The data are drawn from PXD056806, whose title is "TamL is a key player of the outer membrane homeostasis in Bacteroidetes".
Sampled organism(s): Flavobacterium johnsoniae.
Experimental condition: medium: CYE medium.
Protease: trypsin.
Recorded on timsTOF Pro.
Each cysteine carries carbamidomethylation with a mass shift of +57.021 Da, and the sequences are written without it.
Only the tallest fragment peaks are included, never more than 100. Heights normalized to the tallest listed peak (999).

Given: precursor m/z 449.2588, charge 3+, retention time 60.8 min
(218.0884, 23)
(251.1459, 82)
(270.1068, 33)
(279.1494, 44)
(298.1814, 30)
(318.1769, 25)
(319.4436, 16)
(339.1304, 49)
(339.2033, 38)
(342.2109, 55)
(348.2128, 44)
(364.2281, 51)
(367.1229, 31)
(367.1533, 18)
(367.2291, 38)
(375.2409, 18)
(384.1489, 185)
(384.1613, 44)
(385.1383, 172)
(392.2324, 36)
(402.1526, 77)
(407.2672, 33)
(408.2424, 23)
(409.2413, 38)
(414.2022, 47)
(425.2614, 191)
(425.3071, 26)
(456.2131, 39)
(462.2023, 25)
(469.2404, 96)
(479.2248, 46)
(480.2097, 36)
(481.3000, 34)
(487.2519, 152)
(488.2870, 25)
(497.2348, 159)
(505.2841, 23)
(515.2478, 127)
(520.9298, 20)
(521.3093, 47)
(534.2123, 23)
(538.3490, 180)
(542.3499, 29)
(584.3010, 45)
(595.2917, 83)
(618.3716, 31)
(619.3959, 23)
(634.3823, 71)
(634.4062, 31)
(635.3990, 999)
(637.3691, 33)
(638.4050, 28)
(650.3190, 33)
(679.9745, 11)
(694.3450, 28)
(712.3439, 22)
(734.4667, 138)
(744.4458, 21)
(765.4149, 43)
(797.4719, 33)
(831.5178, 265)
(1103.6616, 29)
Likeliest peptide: QTGDLPVPIHLR (very likely)
Error: +2.4 ppm; Bonds covered: 5 of 11
Annotated peaks:
270.1068: b3-NH3
384.1489: b4-H2O
385.1383: b4-NH3
407.2672: LPVP internal
425.2614: y3
487.2519: a5
497.2348: b5-H2O
515.2478: b5
538.3490: y4
618.3716: y5-NH3
635.3990: y5
694.3450: b7-NH3
734.4667: y6
831.5178: y7